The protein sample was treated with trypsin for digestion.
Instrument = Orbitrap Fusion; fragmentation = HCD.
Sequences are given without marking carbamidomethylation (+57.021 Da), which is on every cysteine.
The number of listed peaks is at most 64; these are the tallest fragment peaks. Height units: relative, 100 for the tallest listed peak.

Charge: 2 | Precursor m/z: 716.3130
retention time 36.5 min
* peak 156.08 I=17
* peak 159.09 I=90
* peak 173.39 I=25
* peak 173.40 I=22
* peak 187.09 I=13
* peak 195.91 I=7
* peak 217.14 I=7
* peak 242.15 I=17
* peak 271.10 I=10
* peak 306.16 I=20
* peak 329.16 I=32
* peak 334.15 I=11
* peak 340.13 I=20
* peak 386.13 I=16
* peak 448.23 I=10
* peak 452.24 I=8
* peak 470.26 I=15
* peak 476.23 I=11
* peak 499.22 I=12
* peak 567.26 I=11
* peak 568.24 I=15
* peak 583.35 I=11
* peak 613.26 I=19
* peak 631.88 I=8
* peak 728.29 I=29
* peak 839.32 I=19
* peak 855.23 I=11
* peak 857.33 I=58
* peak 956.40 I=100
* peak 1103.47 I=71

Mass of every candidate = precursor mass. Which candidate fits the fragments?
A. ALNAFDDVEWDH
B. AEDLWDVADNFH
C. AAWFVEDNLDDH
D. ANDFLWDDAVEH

It is C, AAWFVEDNLDDH.

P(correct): 99%
Fragment matches: 156.08 is y1+, 159.09 is Imm-W, 271.10 is y2+, 306.16 is int. WF-CO, 329.16 is b3+, 334.15 is int. WF, 386.13 is y3+, 448.23 is a4+, 476.23 is b4+, 499.22 is y4+, 613.26 is y5+, 728.29 is y6+, 839.32 is y7-H2O+, 857.33 is y7+, 956.40 is y8+, 1103.47 is y9+